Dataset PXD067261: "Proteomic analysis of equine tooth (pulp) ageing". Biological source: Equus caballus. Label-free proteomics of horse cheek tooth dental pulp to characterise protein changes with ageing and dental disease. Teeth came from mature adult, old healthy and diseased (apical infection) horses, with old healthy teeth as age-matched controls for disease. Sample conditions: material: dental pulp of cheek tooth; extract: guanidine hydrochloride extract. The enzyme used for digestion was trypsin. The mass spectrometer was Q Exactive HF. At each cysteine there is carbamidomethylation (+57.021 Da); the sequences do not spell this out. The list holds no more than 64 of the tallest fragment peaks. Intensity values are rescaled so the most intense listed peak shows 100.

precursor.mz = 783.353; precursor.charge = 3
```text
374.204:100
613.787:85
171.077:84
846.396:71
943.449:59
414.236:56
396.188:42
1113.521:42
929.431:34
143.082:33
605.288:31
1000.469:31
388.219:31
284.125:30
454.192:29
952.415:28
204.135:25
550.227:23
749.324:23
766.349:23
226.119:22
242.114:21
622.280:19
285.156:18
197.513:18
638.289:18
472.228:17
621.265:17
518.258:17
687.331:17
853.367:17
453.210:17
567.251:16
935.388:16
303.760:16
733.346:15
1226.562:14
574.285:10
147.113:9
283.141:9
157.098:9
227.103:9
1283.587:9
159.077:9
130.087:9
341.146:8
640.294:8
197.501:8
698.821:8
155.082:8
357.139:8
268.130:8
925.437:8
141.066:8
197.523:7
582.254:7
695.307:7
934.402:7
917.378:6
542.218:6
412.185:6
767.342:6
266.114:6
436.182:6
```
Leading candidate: GEP(ox)GPQGNAGAP(ox)GP(ox)P(ox)GPP(ox)GASGSP(ox)GGK
Posterior probability: 40%
Other possibilities: GEPGP(ox)QGNAGAP(ox)GP(ox)P(ox)GPP(ox)GASGSP(ox)GGK 35%
These differ only in where the modification sits.
Matched peaks for the leading candidate: 147.113 is y1 | 204.135 is y2 | 374.204 is y4 | 518.258 is y6 | 605.288 is y7 | 733.346 is y9 | 846.396 is y10 | 943.449 is y11 | 472.228 is y11^2 | 1000.469 is y12 | 1113.521 is y13 | 1226.562 is y14 | 613.787 is y14^2 | 1283.587 is y15 | 698.821 is y16^2 | 357.139 is b4 | 454.192 is b5 | 582.254 is b6 | 952.415 is b11 | 130.087 is y1-NH3 | 925.437 is y11-H2O | 436.182 is b5-H2O | 621.265 is b7-H2O | 934.402 is b11-H2O | 935.388 is b11-NH3 | 159.077 is a2 | 143.082 is int. P(ox)G-CO | 155.082 is int. GP | 171.077 is int. P(ox)G | 226.119 is int. PQ | 227.103 is int. P(ox)P(ox) | 242.114 is int. GAP(ox) | 268.130 is int. P(ox)GP | 283.141 is int. GPQ | 284.125 is int. P(ox)GP(ox) | 341.146 is int. GP(ox)P(ox)G | 396.188 is int. P(ox)GPQ | 453.210 is int. P(ox)GPQG | 567.251 is int. P(ox)GPQGN